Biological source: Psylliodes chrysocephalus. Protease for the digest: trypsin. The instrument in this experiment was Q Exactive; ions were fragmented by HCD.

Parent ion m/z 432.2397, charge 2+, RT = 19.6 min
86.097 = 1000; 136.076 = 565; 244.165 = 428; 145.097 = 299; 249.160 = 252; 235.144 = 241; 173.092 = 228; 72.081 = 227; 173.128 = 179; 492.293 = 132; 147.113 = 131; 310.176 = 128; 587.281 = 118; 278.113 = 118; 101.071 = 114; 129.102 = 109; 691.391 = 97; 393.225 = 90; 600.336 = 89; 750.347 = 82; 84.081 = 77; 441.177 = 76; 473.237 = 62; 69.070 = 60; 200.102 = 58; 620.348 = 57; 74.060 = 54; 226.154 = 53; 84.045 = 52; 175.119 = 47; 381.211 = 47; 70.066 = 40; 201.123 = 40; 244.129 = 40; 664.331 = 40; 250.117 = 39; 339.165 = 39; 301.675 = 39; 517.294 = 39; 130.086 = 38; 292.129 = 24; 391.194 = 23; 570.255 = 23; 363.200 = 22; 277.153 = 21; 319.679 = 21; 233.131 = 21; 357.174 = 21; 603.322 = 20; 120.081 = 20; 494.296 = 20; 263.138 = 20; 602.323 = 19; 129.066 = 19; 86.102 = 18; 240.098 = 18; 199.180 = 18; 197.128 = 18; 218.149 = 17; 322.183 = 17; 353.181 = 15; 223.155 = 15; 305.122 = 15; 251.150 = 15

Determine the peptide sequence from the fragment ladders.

The precursor ion at m/z 432.2397 carries charge 2+, so its neutral mass is 862.465 Da.

Take water plus a proton (19.018) as the start and read the y series from the C-terminus:
y1 175.119: +156.101 = R
y2 322.183: +147.064 = F
y3 393.225: +71.042 = A
y4 492.293: +99.068 = V
y5 620.348: +128.055 = Q
y6 691.391: +71.043 = A
Gap between the last y ion and the whole peptide (MH+): 172.08 = a gap that may be A + T (this step gives no order)

b series, N-terminal end first, starting from the mass of a proton (1.007):
b2 173.092: +172.085 = a gap that may be A + T (this step gives no order)
b3 244.129: +71.037 = A

Reading, N- to C-terminus: {172.085}AQVAFR (unresolved stretches are given as masses).

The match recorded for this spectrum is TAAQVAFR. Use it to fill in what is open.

TA accounts for the 172.085 gap (calc. 172.085).
Peptide mass: 862.466 Da (calculated).

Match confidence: 0.99
Matched peaks:
- y1, 175.119
- y2, 322.183
- y3, 393.225
- y4, 492.293
- y5, 620.348
- y6, 691.391
- b2, 173.092
- b3, 244.129
- y5-NH3, 603.322
- a1, 74.060
- a2, 145.097
- V immonium, 72.081
- Q-NH3 immonium, 84.045
- Q immonium, 101.071
- F immonium, 120.081